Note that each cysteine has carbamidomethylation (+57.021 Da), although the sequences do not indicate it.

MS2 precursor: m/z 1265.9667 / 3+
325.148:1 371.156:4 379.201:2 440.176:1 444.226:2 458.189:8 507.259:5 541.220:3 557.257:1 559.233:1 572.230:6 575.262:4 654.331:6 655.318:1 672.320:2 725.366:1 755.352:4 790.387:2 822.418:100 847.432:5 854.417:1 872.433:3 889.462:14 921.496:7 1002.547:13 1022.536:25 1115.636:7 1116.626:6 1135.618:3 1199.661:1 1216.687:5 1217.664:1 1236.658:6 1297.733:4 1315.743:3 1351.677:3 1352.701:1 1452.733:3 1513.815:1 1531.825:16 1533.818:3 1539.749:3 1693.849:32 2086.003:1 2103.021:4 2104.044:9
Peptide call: ASTTDVSKVILTVTDPSADSNPGSTDTITVPAFQMTK
Match confidence: 99%
Alternative assignments: none in contention
Mass error: +0.3 ppm
Share of listed intensity explained: 90%
Bonds covered: 21 of 36
Source protein: Uncharacterized protein (NVIE_016740, A0A060HS03)
Taxon: Nitrososphaera viennensis
Observed mass: 3794.878 Da
Fragment assignments: 371.16 (int. DPSA) | 379.20 (y3) | 444.23 (int. PAFQ) | 458.19 (b5-H2O) | 507.26 (y4) | 557.26 (b6-H2O) | 559.23 (int. PGSTDT) | 572.23 (int. PSADSN) | 575.26 (b6) | 654.33 (y5) | 725.37 (y6) | 790.39 (b8) | 822.42 (y7) | 847.43 (y16²⁺) | 872.43 (b9-NH3) | 889.46 (b9) | 921.50 (y8) | 1002.55 (b10) | 1022.54 (y9) | 1115.64 (b11) | 1135.62 (y10) | 1199.66 (b12-NH3) | 1216.69 (b12) | 1236.66 (y11) | 1297.73 (b13-H2O) | 1315.74 (b13) | 1351.68 (y12) | 1452.73 (y13) | 1513.82 (b15-H2O) | 1531.83 (b15) | 1539.75 (y14) | 1693.85 (y16) | 2086.00 (b21-NH3) | 2103.02 (b21)

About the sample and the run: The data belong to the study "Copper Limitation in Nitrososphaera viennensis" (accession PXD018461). Taxonomy: Nitrososphaera viennensis EN76. Conditions of this sample: strain: EN76; material: cells; treatment: copper limitation (TETA chelator); time: 13 days; extract: TRIzol protein extract. Protease used: trypsin. Data acquired on Q Exactive Plus. Charge deconvolution was applied to those fragments whose charge was readable.